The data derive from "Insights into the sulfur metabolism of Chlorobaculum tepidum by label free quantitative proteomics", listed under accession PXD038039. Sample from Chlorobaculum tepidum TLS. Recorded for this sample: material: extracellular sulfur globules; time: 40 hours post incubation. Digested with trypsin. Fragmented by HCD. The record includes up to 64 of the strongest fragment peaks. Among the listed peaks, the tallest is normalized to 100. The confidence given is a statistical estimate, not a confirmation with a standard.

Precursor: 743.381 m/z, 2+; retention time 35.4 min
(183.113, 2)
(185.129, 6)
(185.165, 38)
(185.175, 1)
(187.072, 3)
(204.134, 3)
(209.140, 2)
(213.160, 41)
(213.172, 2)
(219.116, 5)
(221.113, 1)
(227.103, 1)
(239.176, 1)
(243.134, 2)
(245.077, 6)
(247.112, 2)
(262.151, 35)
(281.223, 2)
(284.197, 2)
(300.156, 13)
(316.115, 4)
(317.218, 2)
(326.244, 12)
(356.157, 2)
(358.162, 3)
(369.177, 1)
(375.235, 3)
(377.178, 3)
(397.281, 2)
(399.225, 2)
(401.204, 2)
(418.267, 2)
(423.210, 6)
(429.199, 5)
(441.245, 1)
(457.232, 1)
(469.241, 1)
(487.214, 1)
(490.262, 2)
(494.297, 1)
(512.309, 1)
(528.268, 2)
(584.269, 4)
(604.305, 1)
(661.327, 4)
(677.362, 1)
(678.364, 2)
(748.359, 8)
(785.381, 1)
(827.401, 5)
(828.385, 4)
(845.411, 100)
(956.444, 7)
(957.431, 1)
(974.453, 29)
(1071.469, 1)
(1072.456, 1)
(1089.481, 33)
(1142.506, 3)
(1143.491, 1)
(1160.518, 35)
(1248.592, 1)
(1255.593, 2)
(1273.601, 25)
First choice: LVLADEPSGNLDSR
Estimated probability: 99%
Mods: none; Calculated monoisotopic mass: 1484.7471 Da; Cleavages seen: 11 of 13; Protein match: Lipoprotein-releasing system ATP-binding protein LolD 2 (lolD2, Q8KCE8); Precursor neutral mass: 1484.747 Da
Fragment assignments:
y(8): 845.411
b(2): 213.160
a(2): 185.165
y(2): 262.151
y(11): 1160.518
y(10): 1089.481
y(9): 974.453
y(12): 1273.601
int. LAD: 300.156
b(3): 326.244
y(7): 748.359
y(9)-18: 956.444
int. DE: 245.077
y(8)^2+: 423.210
int. LA: 185.129
int. LADE: 429.199
y(8)-18: 827.401
y(8)-17: 828.385
int. PSGNLD: 584.269
y(6): 661.327
int. ADE: 316.115
y(11)-18: 1142.506
y(3): 377.178
int. AD: 187.072
int. PSGN: 356.157
int. VLA: 284.197
b(4): 397.281
y(4): 490.262
y(12)-18: 1255.593
int. VLAD: 399.225
int. EP: 227.103
b(5): 512.309
y(10)-18: 1071.469
y(5): 604.305
y(10)-17: 1072.456
int. PSGNL: 469.241
y(11)-17: 1143.491
y(9)-17: 957.431
b(5)-18: 494.297